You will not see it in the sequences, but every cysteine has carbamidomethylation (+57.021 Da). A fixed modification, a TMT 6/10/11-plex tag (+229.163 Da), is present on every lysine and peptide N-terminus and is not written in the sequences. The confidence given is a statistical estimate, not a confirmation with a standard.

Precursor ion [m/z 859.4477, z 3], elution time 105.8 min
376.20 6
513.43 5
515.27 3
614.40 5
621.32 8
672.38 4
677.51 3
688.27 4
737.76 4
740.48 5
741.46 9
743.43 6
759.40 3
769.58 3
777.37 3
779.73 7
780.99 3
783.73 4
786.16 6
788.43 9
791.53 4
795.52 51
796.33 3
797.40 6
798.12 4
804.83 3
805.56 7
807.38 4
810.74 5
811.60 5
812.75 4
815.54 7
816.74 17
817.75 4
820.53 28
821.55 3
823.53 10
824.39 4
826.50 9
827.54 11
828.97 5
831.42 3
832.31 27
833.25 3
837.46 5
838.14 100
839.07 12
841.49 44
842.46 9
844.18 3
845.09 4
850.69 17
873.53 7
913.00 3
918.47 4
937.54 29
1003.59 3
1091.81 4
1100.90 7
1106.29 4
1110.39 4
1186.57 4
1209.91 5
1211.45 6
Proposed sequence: YNSM(ox)PVPGPNGTILM(ox)ETHK
Chance of being right: 99%
PTMs: oxidation on M4 and oxidation on M15 | Calculated mass: 2575.3180 Da | Mass error: +1.3 ppm | Share of listed intensity explained: 33% | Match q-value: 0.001 | Protein's organism: Mus musculus
Peak annotations: 376.20 y1, 513.43 y2, 614.40 y3, 741.46 b4, 820.53 y13^2 or b5-18, 838.14 b5, 839.07 b5 M+1, 918.47 y15^2, 937.54 b6, 1003.59 y6

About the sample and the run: Sample origin: Mus musculus. A biotinylated, photoreactive chemoproteomics probe mimicking the osteogenic oxysterol 20(S)-hydroxycholesterol was used to map its protein interactors in membranes of living mouse fibroblasts. Probe pulldowns with competition by 20(S)-hydroxycholesterol and related sterols were quantified by TMT multiplexing or label-free analysis. Sample details: strain: NIH3T3; material: cell lysate; extract: biotinylated 20(S)-hydroxycholesterol probe pulldown; method: TMT6plex labelling, real-time search. Digestion enzyme: trypsin. MS/MS fragmentation: CID. Fragment tolerance: 0.5 m/z.